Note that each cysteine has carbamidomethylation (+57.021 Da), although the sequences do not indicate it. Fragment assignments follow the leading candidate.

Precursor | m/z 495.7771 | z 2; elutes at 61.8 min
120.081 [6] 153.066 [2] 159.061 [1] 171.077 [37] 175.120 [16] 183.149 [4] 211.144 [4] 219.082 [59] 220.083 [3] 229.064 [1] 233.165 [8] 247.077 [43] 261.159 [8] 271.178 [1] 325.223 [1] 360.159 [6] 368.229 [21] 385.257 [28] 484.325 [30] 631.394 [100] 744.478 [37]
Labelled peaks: {"631.39": "y5", "219.08": "a2", "247.08": "b2", "744.48": "y6", "484.33": "y4", "385.26": "y3", "368.23": "y3-NH3", "175.12": "y1", "261.16": "IF internal", "233.17": "IF-CO internal", "360.16": "b3", "120.08": "Imm-F", "211.14": "PL internal", "183.15": "PL-CO internal", "220.08": "a2 13C", "229.06": "b2-H2O", "271.18": "y2-NH3"}
Suggested sequence: DMIFVPLR
ID confidence: 99%
Other candidates: -
Calculated monoisotopic mass: 989.5368 Da; Precursor mass error: +2.8 ppm; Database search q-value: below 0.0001; Organism: Brucella abortus; Measured neutral mass: 989.540 Da

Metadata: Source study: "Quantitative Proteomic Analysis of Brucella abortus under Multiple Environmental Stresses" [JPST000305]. The biological material was derived from Brucella abortus. Experimental condition: strain: 104-M; material: cells. The protease here was trypsin. The instrument used was Q Exactive.